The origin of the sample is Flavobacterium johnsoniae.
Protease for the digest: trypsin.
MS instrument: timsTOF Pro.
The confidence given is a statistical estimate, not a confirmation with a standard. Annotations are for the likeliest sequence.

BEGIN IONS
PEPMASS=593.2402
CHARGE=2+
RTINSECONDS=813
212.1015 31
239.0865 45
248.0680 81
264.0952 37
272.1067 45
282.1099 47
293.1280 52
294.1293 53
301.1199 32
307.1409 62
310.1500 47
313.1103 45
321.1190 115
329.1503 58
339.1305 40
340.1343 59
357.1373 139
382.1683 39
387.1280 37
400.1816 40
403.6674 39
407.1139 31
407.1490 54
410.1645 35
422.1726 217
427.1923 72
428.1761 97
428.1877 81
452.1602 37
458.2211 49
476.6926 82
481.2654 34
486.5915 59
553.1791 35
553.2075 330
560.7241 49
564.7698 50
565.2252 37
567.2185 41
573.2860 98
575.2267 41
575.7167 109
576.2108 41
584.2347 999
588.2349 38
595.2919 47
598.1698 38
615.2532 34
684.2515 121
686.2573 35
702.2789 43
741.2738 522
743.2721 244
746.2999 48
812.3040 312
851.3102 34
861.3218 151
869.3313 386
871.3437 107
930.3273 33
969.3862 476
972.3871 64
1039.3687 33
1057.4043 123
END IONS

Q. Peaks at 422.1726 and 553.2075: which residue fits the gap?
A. The gap amounts to 131.0349; the matching residue is methionine (M) at residue mass 131.0405.

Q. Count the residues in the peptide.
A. Residue count: 11.

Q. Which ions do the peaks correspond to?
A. 307.1409 [y2 +C(cam)K] | 422.1726 [y3 +D] | 553.2075 [y4 +M] | 684.2515 [y5 +M] | 741.2738 [y6 +G] | 812.3040 [y7 +A] | 869.3313 [y8 +G] | 1057.4043 [y10 +ST] | 1039.3687 [b10] | 851.3102 [y8-H2O] | 476.6926 [y9-H2O++] | 357.1373 [b4-NH3] | 427.1923 [b5-H2O] | 428.1761 [b5-NH3] | 615.2532 [b7-H2O] | 746.2999 [b8-H2O] | 861.3218 [b9-H2O] | 584.2347 [precursor-H2O++]

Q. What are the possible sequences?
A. QSTGAGMMDC(cam)K
Conf.: 99%

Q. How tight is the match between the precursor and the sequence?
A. +2.9 ppm, based on a calculated m/z of 593.2385.

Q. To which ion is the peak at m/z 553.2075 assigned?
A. m/z 553.2075 is y4: the last 4 residues (MDCK), charge 1+.